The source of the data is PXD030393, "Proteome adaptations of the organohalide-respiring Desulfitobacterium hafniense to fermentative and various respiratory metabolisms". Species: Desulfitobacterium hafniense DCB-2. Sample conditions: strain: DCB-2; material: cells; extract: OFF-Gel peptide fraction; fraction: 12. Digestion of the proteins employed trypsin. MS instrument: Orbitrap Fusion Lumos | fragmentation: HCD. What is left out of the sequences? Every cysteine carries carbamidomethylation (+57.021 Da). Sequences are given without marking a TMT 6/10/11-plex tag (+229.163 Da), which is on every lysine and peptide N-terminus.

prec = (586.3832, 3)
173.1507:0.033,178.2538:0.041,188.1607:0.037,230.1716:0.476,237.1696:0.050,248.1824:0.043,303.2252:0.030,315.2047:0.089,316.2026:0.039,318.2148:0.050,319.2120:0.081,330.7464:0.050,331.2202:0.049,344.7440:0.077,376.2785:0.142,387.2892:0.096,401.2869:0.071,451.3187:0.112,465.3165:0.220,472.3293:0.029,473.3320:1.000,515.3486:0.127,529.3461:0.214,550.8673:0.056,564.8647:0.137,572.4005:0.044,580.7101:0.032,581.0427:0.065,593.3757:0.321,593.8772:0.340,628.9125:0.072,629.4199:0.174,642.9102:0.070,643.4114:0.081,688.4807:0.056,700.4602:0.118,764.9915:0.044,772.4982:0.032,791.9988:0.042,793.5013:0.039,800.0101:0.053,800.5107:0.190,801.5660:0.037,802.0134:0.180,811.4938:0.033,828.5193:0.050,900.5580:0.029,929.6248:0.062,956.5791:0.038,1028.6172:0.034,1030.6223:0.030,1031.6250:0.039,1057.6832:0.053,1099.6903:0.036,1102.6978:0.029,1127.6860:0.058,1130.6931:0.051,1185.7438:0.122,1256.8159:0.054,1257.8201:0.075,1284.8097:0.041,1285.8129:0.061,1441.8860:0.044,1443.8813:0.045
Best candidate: TKLQQAGVPK [0.99]
Chemical formula: C71[13C]12H144N17[15N]3O20 | Theoretical neutral mass: 1756.1179 Da | Precursor error: +5.6 ppm | Share of listed intensity explained: 69% | From protein: Small ribosomal subunit protein uS3 (rpsC, B8G1X2) | Position in protein: 44-53 | Protein's organism: Desulfitobacterium hafniense | Stretches of unproven order: none
Fragment annotation:
- 473.33: y2+
- 230.17: whole tag
- 593.88: b7++ M+1
- 593.38: b7++
- 465.32: b4++
- 529.35: b5++
- 629.42: y4+
- 376.28: y1+
- 564.86: b6++
- 1185.74: b7+
- 700.46: y5+
- 643.41: b8++ M+1
- 344.74: b2++
- 1257.82: a8+ M+1
- 401.29: b3++
- 642.91: b8++
- 581.04: prec-NH3+++ M+1
- 929.62: b4+
- 1285.81: b8+ M+1
- 688.48: b2+
- 1256.82: a8+
- 1057.68: b5+
- 237.17: y2++
- 828.52: y6+
- 331.22: b1+
- 572.40: y3+
- 1284.81: b8+
- 956.58: y7+
- 801.57: b3+
- 811.49: y6-NH3+
- 580.71: prec-NH3+++
- 303.23: a1+